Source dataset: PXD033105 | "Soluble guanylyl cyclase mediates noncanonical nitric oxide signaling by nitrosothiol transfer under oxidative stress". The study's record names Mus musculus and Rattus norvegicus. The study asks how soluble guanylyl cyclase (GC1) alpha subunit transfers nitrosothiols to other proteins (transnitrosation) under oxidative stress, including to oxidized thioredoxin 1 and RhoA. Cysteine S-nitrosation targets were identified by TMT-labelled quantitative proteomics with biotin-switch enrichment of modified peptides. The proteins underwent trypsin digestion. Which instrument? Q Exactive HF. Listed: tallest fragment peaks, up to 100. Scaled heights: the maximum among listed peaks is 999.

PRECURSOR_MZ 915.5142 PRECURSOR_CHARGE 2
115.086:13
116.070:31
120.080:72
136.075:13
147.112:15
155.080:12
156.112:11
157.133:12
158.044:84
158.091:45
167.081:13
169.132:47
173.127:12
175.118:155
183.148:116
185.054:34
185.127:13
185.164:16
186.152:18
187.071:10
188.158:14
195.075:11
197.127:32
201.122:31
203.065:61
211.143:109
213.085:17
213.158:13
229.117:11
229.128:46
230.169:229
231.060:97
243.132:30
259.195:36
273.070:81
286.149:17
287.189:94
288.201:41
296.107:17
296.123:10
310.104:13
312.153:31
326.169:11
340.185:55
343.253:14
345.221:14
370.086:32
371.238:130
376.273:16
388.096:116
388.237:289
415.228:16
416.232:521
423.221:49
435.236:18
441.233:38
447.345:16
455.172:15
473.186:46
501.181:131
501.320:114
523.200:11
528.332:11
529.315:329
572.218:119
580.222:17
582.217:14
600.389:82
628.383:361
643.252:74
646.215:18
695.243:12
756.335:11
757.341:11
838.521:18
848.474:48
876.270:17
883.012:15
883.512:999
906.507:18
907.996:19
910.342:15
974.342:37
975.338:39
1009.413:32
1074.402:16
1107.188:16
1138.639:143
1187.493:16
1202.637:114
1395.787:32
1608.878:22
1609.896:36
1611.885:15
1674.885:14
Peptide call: [TMT6plex]-GELVPLETVLDM[Oxidation]LR
P(correct): 99%
Other contenders: none close
Elemental formula: C78[13C]4H141N18[15N]O25S
Calculated monoisotopic mass: 1829.0171 Da
Precursor mass error: -1.8 ppm
Intensity explained: 63%
Backbone bonds with an ion: 8 of 13
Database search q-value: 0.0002
Observed mass: 1829.014 Da
Fragment assignments:
158.09 y1-NH3
175.12 y1
230.17 whole tag
259.20 a1
287.19 b1
288.20 y2
340.19 internal PLE
371.24 y3-CH4SO
388.24 a2
416.23 b2
435.24 y3
441.23 internal PLET
501.32 a3
529.32 b3
600.39 a4
628.38 b4
838.52 b6
883.51 parent-CH4SO++
906.51 parent-H2O++
1138.64 y10-CH4SO
1202.64 y10
1395.79 b11